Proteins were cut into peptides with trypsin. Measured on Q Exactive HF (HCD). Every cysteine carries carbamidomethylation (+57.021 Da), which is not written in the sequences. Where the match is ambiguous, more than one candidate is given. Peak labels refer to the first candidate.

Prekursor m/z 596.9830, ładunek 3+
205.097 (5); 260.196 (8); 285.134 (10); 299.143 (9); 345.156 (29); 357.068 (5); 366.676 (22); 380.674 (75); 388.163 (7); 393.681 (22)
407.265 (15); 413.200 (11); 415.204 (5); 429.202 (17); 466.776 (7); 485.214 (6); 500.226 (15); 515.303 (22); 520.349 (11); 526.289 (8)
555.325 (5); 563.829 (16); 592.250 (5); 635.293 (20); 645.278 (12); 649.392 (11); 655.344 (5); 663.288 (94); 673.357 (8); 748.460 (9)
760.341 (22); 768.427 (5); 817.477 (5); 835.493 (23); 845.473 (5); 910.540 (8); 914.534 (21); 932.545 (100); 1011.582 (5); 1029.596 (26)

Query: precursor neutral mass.
1787.927 Da, found by subtracting 1.00728 from the m/z and multiplying the difference by 3.

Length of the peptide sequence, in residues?
Length: 16 residues.

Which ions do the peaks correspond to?
y2 +LK (260.196), y3 +F (407.265), y4 +I (520.349), y5 +E (649.392), y6 +V (748.460), y7 +S (835.493), y8 +P (932.545), y8++ (466.776), y9 +P (1029.596), y9++ (515.303), y10++ +P (563.829), b3 +YSH (388.163), b5 +FG (592.250), b6 +A (663.288), b7 +P (760.341), b7++ (380.674), b8++ +P (429.202), b12++ (635.293), y7-H2O (817.477), y8-H2O (914.534), y9-H2O (1011.582), b6-H2O (645.278), int(FG) (205.097), int(HF) (285.134), int(PSVE) (413.200), int(PSVEI) (526.289), int(PSVEIF) (673.357)

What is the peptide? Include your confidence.
YSHFGAPPPSVEIFLK
Certainty: secure, 99%

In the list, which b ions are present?
b3, b5, b6, b7, b8 and b12.

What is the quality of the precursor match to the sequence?
The computed m/z is 596.9822; the error is therefore +1.4 ppm.

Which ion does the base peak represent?
The signal at m/z 932.545 is annotated y8: the last 8 residues (PSVEIFLK), charge 1+.